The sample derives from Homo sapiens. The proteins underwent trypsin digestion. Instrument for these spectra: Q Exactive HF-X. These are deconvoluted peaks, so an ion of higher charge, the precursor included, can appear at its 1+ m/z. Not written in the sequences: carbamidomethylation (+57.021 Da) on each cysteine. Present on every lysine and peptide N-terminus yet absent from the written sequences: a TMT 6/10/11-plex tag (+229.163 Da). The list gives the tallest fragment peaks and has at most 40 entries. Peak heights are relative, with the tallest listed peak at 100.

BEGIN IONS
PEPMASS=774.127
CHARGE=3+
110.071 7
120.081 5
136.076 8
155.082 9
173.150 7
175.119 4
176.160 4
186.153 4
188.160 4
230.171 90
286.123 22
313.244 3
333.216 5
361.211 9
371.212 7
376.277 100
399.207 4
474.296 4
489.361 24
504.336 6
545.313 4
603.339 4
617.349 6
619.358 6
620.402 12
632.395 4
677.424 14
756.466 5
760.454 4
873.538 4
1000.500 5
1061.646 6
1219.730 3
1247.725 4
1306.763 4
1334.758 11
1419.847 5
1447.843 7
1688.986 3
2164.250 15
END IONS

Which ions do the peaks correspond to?
376.277  y1 +K
504.336  y2 +Q
632.395  y3 +Q
760.454  y4 +Q
873.538  y5 +L
361.211  b1 +M
474.296  b2 +L
603.339  b3 +E
1061.646  b5 +TK
1247.725  b6 +W
1334.758  b7 +S
1447.843  b8 +L
1688.986  b10 +LQ
333.216  a1
1219.730  a6
1306.763  a7
1419.847  a8
230.171  cleaved tag

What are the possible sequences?
  MLETKWSLLQQQK	99%